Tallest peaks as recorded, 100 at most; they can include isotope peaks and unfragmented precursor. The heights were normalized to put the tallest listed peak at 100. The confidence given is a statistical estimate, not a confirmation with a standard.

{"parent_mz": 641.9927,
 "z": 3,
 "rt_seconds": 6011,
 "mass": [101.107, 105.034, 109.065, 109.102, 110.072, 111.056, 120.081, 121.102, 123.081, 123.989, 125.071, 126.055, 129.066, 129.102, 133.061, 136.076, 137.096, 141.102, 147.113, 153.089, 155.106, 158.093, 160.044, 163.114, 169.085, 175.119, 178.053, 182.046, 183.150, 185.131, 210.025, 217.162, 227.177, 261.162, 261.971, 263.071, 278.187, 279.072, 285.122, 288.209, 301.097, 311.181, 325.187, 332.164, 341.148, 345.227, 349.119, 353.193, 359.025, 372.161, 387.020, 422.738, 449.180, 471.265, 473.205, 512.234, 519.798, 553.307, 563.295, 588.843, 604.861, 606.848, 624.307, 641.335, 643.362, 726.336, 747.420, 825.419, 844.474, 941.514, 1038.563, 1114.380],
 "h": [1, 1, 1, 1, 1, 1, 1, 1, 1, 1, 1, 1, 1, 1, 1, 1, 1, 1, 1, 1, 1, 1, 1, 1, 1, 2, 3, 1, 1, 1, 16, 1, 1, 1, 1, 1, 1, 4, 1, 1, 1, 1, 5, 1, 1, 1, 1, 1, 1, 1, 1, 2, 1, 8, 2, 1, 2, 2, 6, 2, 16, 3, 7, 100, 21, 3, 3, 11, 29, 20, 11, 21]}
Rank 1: DM(ox)PIVQDAPPPGGFPTIR (highly likely)
Modifications: oxidation on M2; Chemical formula: C86H134N22O26S; Calculated monoisotopic mass: 1922.9560 Da; Precursor error: +0.1 ppm; Matched intensity: 24%; Neutral mass: 1922.956 Da; Order not fixed by the main ion series: D1-M2, P3-I4, V5-A8, G12-I17
Peak annotations: [(844.474, "y8+"), (941.514, "y9+"), (1038.563, "y10+"), (471.265, "y9++"), (747.420, "y7+"), (473.205, "b4+"), (175.119, "y1+"), (519.798, "y10++"), (422.738, "y8++"), (120.081, "imm F"), (263.071, "b2+"), (158.093, "y1-NH3+")]

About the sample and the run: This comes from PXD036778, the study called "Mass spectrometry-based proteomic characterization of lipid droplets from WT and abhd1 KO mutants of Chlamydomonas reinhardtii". The origin of the sample is Chlamydomonas reinhardtii. Experimental condition: material: isolated lipid droplets; treatment: nitrogen starvation; genotype: abhd1-1 knockout. Proteins were digested with trypsin. The instrument used was Q Exactive HF.